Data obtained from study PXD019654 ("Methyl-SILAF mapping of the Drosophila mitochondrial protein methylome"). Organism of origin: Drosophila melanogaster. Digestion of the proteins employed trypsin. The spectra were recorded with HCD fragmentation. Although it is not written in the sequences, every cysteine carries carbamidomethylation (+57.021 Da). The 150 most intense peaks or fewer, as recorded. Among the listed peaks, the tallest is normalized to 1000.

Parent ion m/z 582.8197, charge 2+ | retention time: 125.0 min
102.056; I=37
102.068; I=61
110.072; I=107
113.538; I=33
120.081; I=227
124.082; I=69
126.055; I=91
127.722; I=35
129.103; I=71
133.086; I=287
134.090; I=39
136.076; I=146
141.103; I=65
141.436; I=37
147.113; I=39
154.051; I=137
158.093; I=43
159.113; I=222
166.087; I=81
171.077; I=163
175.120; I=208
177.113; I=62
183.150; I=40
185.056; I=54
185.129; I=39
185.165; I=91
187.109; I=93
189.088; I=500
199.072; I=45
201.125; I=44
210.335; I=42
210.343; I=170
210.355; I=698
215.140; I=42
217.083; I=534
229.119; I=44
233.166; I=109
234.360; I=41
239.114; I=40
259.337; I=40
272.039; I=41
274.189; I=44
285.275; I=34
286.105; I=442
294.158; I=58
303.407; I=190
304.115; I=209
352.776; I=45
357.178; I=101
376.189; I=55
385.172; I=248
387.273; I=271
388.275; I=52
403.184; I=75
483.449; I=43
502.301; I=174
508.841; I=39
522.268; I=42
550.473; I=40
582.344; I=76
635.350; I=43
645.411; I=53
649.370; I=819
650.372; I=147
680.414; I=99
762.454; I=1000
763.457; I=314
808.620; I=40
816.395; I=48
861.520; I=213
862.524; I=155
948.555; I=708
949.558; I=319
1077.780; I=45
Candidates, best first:
1. SESVIFDLVR | almost certain
Matched intensity: 65%
Backbone bonds with an ion: 8 of 9
Measured neutral mass: 1163.625 Da
Termini: one end was not made by the enzyme
Ions assigned: imm. E (102.056); imm. F (120.081); y1-NH3 (158.093); internal-SV-CO (159.113); y1 (175.120); internal-SV (187.109); a2 (189.088); b2-H2O (199.072); internal-DL-CO (201.125); b2 (217.083); internal-DL (229.119); y2 (274.189); b3-H2O (286.105); b3 (304.115); internal-IFD (376.189); b4-H2O (385.172); y3 (387.273); y3 isotope (388.275); b4 (403.184); y4 (502.301); y5 (649.370); y5 isotope (650.372); y6 (762.454); y6 isotope (763.457); y7 (861.520); y7 isotope (862.524); y8 (948.555); y8 isotope (949.558)